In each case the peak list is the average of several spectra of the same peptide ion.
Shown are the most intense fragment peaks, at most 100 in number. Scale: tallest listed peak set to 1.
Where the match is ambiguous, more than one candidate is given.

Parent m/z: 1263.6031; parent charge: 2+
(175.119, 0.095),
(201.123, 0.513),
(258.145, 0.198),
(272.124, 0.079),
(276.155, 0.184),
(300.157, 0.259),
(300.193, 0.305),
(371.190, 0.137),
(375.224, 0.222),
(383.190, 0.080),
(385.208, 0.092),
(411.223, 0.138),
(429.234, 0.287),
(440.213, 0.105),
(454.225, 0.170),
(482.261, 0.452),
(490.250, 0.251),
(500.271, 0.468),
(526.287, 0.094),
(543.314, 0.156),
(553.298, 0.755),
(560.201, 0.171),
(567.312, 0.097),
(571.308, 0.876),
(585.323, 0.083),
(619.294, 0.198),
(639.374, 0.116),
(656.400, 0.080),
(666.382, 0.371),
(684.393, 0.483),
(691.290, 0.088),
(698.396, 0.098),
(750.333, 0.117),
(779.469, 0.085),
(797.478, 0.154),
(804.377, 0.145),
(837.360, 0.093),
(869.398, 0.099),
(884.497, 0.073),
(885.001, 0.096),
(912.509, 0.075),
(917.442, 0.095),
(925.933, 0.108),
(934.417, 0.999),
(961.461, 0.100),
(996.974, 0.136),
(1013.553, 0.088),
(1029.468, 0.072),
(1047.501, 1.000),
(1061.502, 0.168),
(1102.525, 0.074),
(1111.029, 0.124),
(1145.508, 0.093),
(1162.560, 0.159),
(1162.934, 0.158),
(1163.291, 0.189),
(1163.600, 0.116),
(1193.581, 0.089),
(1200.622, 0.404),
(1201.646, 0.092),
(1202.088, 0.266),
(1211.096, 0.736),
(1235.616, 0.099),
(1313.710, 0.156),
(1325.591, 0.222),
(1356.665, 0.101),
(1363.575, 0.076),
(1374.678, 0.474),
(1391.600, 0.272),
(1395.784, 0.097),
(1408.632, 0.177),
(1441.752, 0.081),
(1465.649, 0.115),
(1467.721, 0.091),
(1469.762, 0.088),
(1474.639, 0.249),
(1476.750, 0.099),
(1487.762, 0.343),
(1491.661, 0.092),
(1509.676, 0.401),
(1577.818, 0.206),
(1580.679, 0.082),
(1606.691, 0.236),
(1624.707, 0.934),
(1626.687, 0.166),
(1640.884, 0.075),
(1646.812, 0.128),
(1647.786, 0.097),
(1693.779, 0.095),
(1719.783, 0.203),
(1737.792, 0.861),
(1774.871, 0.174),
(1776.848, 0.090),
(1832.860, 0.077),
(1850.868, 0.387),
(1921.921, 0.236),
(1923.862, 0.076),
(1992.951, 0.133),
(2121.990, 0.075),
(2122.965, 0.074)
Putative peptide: SIVEAALLDTM[+57.0215]YDLPSMEDVEK (confidence 0.99)
Theoretical neutral mass: 2525.1917 Da; Bond coverage: 18 of 21; Species: Escherichia coli; Order not fixed by the main ion series: S1-I2, Y12-D13, E21-K22
Ion assignments: 276.155 = y2; 375.224 = y3; 490.250 = y4; 619.294 = y5; 750.333 = y6; 837.360 = y7; 934.417 = y8; 1047.501 = y9; 1325.591 = y11; 201.123 = b2; 300.193 = b3; 429.234 = b4; 500.271 = b5; 571.308 = b6; 684.393 = b7; 797.478 = b8; 912.509 = b9; 1013.553 = b10; 258.145 = y2-H2O; 1145.508 = y10-NH3; 411.223 = b4-H2O; 482.261 = b5-H2O; 553.298 = b6-H2O; 666.382 = b7-H2O; 779.469 = b8-H2O; 543.314 = a6; 656.400 = a7; 884.497 = a9; 272.124 = internal EAA; 300.157 = internal VEA; 371.190 = internal VEAA; 385.208 = internal EAAL; 560.201 = internal PSMED

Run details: Sample source (organism): Escherichia coli. The fragmentation method was HCD.